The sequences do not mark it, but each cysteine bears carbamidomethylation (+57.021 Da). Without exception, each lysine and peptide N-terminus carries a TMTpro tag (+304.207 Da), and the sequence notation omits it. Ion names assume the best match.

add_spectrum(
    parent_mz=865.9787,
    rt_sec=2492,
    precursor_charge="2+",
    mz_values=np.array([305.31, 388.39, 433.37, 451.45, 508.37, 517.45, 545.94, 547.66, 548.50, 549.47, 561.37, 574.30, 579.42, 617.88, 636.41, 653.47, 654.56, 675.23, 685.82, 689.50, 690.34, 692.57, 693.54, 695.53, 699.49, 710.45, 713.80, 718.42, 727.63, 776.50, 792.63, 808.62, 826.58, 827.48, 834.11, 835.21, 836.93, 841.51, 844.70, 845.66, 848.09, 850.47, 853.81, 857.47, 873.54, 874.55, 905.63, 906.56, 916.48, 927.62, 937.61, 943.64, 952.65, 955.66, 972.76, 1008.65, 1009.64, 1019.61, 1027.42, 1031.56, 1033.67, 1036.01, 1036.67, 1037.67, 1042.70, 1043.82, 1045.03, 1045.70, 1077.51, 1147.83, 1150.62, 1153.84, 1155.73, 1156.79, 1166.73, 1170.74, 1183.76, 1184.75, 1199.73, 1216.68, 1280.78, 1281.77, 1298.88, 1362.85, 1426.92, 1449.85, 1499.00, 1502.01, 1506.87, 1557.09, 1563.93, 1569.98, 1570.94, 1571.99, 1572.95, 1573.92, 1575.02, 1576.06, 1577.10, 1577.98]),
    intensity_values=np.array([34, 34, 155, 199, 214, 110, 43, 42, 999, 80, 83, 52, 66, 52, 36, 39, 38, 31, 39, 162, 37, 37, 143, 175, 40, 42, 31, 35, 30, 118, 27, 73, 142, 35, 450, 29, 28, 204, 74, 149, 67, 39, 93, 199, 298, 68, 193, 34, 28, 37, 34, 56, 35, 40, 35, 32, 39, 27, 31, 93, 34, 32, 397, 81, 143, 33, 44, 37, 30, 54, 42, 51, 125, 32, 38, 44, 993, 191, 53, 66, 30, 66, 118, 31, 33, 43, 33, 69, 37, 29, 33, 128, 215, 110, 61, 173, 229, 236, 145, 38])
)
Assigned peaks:
451.45	y1+
548.50	y2+
695.53	y3+
826.58	y4+
955.66	y5+
1042.70	y6+
1170.74	y7+
1298.88	y8+
433.37	b1+
561.37	b2+
689.50	b3+
776.50	b4+
905.63	b5+
1036.67	b6+
1183.76	b7+
808.62	y4-H2O+
937.61	y5-H2O+
1281.77	y8-NH3+
1019.61	b6-NH3+
1166.73	b7-NH3+
1008.65	a6+
1155.73	a7+
549.47	y2+ 13C
690.34	b3+ 13C
827.48	y4+ 13C
906.56	b5+ 13C
1037.67	b6+ 13C
1043.82	y6+ 13C
1184.75	b7+ 13C
ID: QQQSEMFPK - 0.99
PTMs: only the fixed ones; Calculated mass: 1729.9318 Da; Precursor mass error: +6.4 ppm; Share of listed intensity explained: 47%; Protein's organism: Homo sapiens

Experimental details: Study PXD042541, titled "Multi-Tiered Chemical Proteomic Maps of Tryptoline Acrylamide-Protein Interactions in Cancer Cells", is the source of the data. The sample analysed here came from Homo sapiens. Human cancer cells treated with alkynylated stereoprobes; labelled proteins enriched and analysed by multiplexed chemoproteomic LC-MS/MS on Orbitrap Fusion/Eclipse. Conditions of this sample: strain: Ramos; material: cells. The sample was digested using trypsin. The data were collected using CID fragmentation. Fragments were measured at unit resolution, so match them within 0.5 m/z.